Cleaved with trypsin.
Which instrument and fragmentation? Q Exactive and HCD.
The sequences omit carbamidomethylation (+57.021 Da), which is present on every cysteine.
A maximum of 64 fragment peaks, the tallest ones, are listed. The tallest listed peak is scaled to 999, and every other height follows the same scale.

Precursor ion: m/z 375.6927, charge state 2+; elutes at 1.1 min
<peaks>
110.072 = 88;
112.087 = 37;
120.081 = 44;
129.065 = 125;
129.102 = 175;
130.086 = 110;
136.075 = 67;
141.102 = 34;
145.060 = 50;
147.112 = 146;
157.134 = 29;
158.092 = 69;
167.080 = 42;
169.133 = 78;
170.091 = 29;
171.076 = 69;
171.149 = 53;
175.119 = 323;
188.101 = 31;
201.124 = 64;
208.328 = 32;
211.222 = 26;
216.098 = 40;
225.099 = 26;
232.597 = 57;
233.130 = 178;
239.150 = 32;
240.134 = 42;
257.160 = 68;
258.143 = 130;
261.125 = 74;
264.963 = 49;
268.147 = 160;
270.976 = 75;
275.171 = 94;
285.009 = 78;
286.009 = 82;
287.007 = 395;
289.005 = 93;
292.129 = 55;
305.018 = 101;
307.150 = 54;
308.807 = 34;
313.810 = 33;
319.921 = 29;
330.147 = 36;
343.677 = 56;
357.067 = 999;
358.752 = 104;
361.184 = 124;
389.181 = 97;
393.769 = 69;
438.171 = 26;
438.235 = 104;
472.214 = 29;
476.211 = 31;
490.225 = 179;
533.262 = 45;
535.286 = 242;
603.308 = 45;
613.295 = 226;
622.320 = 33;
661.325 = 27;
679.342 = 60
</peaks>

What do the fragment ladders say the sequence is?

The precursor's neutral mass is 749.371 Da, given m/z 375.6927 and charge 2+.

Reading the y ions from the C-terminus, with water plus a proton (19.018) as the start:
y1 147.112: +128.094 = K
y2 275.171: +128.059 = Q
y3 438.235: +163.064 = Y
y4 535.286: +97.051 = P
y5 622.320: +87.034 = S
y6 679.342: +57.022 = G
Gap from the last y ion to MH+: 71.04 = A

The b series is read from the N-terminus and starts from a proton (1.007):
b ion 129.065: +128.058 = possibly Q, or A + G
b ion 216.098: +87.033 = S
b ion 476.211: +260.113 = possibly L/I + M(+15.99), or P + Y
MH+ minus water minus the last b ion: 256.16 = possibly K + Q

Result: AGSPYQK, 749.371 Da (calculated).

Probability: 0.99
Fragment annotation:
129.065  b2
129.102  y1-H2O
130.086  y1-NH3
136.075  immonium Y
147.112  y1
188.101  a3
216.098  b3
257.160  y2-H2O
258.143  y2-NH3
268.147  y4++
275.171  y2
389.181  int(PYQ)
438.235  y3
476.211  b5
535.286  y4
622.320  y5
661.325  y6-H2O
679.342  y6